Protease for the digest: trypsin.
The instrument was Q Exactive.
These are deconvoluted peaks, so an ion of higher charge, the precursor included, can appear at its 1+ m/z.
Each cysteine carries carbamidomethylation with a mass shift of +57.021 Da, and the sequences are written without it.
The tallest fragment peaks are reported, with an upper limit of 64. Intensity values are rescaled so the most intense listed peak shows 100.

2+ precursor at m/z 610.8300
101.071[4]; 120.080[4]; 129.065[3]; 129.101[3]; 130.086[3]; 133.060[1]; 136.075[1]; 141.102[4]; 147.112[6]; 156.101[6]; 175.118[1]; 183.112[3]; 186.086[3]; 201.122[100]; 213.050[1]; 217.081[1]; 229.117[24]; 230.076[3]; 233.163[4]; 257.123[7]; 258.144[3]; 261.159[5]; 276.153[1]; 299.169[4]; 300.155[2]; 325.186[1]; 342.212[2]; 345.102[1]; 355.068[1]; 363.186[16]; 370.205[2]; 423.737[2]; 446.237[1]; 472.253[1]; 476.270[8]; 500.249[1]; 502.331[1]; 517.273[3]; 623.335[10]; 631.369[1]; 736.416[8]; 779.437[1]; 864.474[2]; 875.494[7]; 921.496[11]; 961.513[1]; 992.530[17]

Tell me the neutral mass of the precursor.
1219.645 Da; that is (m/z − 1.00728) times 2.

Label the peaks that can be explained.
imm(Q) 101.071; imm(F) 120.080; internal AG 129.065; y1-H2O 129.101; y1-NH3 130.086; y1 147.112; internal GQ 186.086; a2 201.122; internal SE 217.081; b2 229.117; internal LF-CO 233.163; internal AGQ 257.123; y2-H2O 258.144; internal LF 261.159; y2 276.153; internal GQL 299.169; b3 300.155; y3 363.186; internal IAGQ 370.205; y7-H2O++ 423.737; internal GQLF 446.237; y4 476.270; y5 623.335; y6 736.416; y7 864.474; y8 921.496; y9 992.530

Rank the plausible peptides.
DIAGQLFISEK
Match probability: 99%

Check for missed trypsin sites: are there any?
No missed cleavages.

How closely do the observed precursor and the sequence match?
Calc. m/z 610.8297, error +0.5 ppm.

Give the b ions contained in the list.
b2 and b3.